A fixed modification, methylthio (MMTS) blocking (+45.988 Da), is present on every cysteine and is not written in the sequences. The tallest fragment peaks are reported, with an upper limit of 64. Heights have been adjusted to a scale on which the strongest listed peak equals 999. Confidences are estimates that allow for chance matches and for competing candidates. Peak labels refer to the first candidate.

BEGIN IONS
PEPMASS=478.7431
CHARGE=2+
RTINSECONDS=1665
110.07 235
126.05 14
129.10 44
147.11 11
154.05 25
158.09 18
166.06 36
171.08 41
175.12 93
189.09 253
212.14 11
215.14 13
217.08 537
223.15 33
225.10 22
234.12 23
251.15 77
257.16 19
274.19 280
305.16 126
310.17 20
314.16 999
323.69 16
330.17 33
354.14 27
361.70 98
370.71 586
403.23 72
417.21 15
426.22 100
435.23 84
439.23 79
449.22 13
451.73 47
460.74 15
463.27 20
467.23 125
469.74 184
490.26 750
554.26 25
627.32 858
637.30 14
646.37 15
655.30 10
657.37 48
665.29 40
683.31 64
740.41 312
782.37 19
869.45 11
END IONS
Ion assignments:
y5^2+ 314.16
y5 627.32
y4 490.26
y6^2+ 370.71
b2 217.08
y6 740.41
y2 274.19
a2 189.09
imm(H) 110.07
precursor-18^2+ 469.74
y5-18^2+ 305.16
b4 467.23
y7-18^2+ 426.22
y6-18^2+ 361.70
y1 175.12
y7^2+ 435.23
a4 439.23
int. IH 251.15
y3 403.23
b6-18 665.29
b3 330.17
int. IH-28 223.15
int. HSE 354.14
b5 554.26
int. HS 225.10
b7 782.37
y2-17 257.16
y1-17 158.09
b4-18 449.22
y7 869.45
Putative peptide: SEIHSEVR (99%)
Modifications: none
Molecular formula: C39H65N13O15
Precursor mass error: -0.7 ppm
Cleavages seen: 7 of 7
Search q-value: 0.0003
Protein match: Ground-like domain-containing protein (HPBE_LOCUS11975, A0A3P8CQW0)
Position in protein: 101-108
Stretches of unproven order: none

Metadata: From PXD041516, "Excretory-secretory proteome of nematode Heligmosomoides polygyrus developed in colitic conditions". This one is from Heligmosomoides polygyrus bakeri. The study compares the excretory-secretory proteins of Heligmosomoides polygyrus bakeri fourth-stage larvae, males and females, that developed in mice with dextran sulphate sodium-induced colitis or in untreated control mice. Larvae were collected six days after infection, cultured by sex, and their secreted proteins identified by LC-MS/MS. Sample conditions: material: excretory-secretory products; time: L4 stage (6 days post infection). enzyme=trypsin. Data were collected on LTQ Orbitrap Elite.